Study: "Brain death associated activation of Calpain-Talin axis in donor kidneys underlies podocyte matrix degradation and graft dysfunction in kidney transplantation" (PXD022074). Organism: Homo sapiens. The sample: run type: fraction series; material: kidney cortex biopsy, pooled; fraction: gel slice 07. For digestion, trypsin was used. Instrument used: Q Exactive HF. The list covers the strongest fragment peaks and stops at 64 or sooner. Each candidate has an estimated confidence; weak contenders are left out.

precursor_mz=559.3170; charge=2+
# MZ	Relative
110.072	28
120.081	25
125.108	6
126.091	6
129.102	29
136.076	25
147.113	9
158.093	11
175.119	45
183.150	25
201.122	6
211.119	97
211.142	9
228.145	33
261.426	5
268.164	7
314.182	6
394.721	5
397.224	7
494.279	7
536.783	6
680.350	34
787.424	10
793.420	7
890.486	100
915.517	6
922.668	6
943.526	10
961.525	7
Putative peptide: ARPIWYVGR
Chance of being right: 99%
Mods: none
Share of listed intensity explained: 70%
Bond coverage: 5 of 8
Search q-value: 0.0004
From protein: 2-oxoglutarate dehydrogenase-like, mitochondrial (OGDHL, Q9ULD0)
Position in protein: 966-974
Taxon: Homo sapiens
Neutral mass: 1116.619 Da
Matched peaks:
m/z 175.119: y1 +R
m/z 680.350: y5
m/z 397.224: y6^2 +I
m/z 890.486: y7 +P
m/z 228.145: b2 +AR
m/z 787.424: b6
m/z 158.093: y1-NH3
m/z 314.182: y3-NH3
m/z 211.119: b2-NH3
m/z 183.150: int. PI-CO
m/z 211.142: int. PI
m/z 136.076: imm. Y